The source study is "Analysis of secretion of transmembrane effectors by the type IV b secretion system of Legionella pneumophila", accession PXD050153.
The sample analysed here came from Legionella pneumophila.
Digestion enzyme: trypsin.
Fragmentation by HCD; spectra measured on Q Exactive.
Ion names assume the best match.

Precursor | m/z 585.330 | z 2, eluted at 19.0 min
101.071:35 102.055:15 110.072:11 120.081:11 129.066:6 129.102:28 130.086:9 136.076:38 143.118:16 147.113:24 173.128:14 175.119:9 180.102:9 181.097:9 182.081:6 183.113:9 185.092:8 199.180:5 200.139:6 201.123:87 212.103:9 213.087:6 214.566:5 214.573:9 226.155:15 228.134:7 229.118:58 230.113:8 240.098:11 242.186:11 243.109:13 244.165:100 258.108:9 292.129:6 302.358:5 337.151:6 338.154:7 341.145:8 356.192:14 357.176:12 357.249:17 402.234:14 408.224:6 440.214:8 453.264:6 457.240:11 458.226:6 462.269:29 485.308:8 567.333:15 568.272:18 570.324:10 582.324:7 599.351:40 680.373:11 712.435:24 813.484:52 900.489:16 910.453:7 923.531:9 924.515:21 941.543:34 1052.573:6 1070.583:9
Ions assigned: 147.113 y1, 244.165 y2, 357.249 y3, 485.308 y4, 599.351 y5, 712.435 y6, 813.484 y7, 941.543 y8, 1070.583 y9, 229.118 b2, 357.176 b3, 458.226 b4, 129.102 y1-18, 130.086 y1-17, 226.155 y2-18, 582.324 y5-17, 923.531 y8-18, 924.515 y8-17, 462.269 y8-18^2, 1052.573 y9-18, 440.214 b4-18, 201.123 a2, 200.139 int. LN-28, 212.103 int. QT-18, 228.134 int. LN, 230.113 int. QT, 243.109 int. NQ, 258.108 int. Q[Deamidated]Q, 356.192 int. LNQ, 457.240 int. QTLN, 101.071 immonium Q
Match: VQ[Deamidated]QTLNQLPK, 0.99
Modifications: deamidation on Q2 | Molecular formula: C51H88N14O17 | Intensity explained: 67%